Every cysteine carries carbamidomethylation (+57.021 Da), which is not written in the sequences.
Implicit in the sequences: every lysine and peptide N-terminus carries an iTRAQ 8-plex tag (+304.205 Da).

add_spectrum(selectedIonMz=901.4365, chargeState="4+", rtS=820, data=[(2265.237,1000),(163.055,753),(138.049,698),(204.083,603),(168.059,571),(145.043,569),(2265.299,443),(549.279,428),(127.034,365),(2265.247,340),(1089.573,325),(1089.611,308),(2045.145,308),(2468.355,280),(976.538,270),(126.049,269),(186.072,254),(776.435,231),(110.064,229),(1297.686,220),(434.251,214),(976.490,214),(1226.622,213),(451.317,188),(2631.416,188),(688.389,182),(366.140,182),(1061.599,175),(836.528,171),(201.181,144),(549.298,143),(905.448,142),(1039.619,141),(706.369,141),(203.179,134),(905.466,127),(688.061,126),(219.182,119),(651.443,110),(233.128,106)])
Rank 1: EDVQEALHANVTK plus an N-glycan near 1541 Da; its composition is open
Conf.: 0.90
Measured neutral mass: 3601.717 Da
Fragment assignments:
- HexNAc oxonium, 204.083
- HexHexNAc oxonium, 366.140
- b_1, 434.251
- y_1, 451.317
- b_2, 549.279
- y_3, 651.443
- Y0+++, 688.061
- Y0+++ 13C, 688.389
- b_10++, 706.369
- y_5, 836.528
- b_5, 905.448
- b_6, 976.490
- b_7, 1089.573
- b_8, 1226.622
- b_9, 1297.686
- Y1, 2265.237

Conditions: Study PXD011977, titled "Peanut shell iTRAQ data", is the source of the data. The sample was obtained from Arachis hypogaea. The proteins underwent trypsin digestion. Instrument of acquisition: TripleTOF 5600.